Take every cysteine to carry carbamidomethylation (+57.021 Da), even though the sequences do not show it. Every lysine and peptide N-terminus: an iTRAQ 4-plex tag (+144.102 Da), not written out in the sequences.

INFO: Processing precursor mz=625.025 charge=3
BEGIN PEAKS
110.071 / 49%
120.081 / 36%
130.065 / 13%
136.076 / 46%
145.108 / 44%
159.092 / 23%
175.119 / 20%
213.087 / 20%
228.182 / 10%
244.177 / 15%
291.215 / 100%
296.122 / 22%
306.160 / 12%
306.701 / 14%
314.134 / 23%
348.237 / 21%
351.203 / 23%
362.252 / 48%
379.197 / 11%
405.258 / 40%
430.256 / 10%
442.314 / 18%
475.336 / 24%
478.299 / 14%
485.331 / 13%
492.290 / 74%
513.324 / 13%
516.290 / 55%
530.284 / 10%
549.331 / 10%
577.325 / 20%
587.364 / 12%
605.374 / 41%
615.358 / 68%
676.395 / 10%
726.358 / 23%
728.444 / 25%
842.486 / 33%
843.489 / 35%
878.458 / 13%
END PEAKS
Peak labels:
- 291.215: y1
- 348.237: y2
- 405.258: y3
- 492.290: y4
- 605.374: y5
- 516.290: b4
- 615.358: b5
- 728.444: b6
- 842.486: b7
- 587.364: y5-H2O
- 213.087: int. PD
- 296.122: int. PDT-H2O
- 314.134: int. PDT
- 145.108: intact tag
- 843.489: b7 13C
Likeliest peptide: SLGNVINPDTIISGGK
Probability: 0.99
Elemental formula: C76[13C]6H141N21[15N]2O26
Backbone bonds with an ion: 9 of 15
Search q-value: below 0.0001
From protein: Isoleucine--tRNA ligase, mitochondrial (Iars2, Q8BIJ6)
Residues: 668-683
Observed mass: 1872.053 Da
Residues the ladder does not order: S1-N4, P8-I11

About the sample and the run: organism=Mus musculus. Digestion protease: trypsin. Analysis was carried out on Q Exactive.